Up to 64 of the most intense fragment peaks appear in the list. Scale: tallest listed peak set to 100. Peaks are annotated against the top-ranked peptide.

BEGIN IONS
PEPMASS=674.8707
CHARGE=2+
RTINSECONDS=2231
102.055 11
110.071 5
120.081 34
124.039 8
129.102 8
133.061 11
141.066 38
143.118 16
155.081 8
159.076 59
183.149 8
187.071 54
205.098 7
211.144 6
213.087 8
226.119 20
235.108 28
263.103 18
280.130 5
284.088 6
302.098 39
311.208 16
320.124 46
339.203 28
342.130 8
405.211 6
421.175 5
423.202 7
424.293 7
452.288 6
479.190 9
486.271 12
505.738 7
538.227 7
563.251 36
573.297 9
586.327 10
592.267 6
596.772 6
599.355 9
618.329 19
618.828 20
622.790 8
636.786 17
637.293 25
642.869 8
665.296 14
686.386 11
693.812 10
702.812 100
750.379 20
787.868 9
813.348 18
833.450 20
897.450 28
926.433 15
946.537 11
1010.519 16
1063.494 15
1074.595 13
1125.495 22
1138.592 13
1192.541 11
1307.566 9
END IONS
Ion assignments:
* 120.08 = Imm-F
* 183.15 = a2
* 211.14 = b2
* 226.12 = internal-PGA
* 311.21 = a4
* 339.20 = b4
* 423.20 = y3
* 424.29 = a5
* 452.29 = b5
* 486.27 = internal-PGALF
* 538.23 = y4
* 573.30 = y5-CH4SO
* 586.33 = y11-CH4SO++
* 599.36 = b6
* 618.33 = y11++
* 618.83 = y11++ M+1
* 637.29 = y5
* 642.87 = prec-CH4SO++
* 686.39 = y6-CH4SO
* 750.38 = y6
* 833.45 = y7-CH4SO
* 897.45 = y7
* 946.54 = y8-CH4SO
* 1074.60 = y10-CH4SO
* 1138.59 = y10
Candidates, best first:
- LPGALFIVDTM(ox)R, high, 99%
Formula: C61H101N15O17S
Calculated mass: 1347.7221 Da
Bond coverage: 8 of 11
Protein: Small ribosomal subunit protein uS2 (rpsB, F0RC28)
Order not fixed by the main ion series: G3-A4, T10-R12

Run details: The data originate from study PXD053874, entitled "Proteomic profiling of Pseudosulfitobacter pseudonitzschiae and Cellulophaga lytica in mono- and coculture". Species listed for the study: Cellulophaga lytica and Pseudosulfitobacter pseudonitzschiae. Sample conditions: material: cells from agar colonies; medium: RMAR agar (1.2% agar). The protease used was trypsin. Peptides were fragmented with HCD and the spectra were recorded on Orbitrap Exploris 480.